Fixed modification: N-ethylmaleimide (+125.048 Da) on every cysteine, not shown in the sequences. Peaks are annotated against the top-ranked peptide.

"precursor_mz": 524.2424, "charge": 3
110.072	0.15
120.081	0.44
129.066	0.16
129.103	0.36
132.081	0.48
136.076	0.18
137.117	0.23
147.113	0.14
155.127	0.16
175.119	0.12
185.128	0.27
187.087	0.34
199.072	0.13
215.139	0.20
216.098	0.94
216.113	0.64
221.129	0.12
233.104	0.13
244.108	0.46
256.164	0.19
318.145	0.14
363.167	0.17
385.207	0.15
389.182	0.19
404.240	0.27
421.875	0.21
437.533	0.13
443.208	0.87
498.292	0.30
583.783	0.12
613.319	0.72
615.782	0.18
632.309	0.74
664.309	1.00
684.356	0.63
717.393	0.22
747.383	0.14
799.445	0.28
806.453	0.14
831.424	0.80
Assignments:
  185.128 y1 +R[Label:13C(6)15N(4)]
  717.393 y6
  615.782 y10++
  664.309 y11++ +P
  443.208 y11+++
  244.108 b2 +GW
  583.783 y10-CH4SO++
  632.309 y11-CH4SO++
  216.113 a2
  110.072 imm. H
  136.076 imm. Y
Top hit: GWPM[Oxidation]DNHGNYVVR[Label:13C(6)15N(4)] (confidence 60%)
Measured neutral mass: 1569.705 Da

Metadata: Species of origin: Drosophila melanogaster. Enzyme: trypsin. Data were collected with HCD fragmentation on Q Exactive Plus.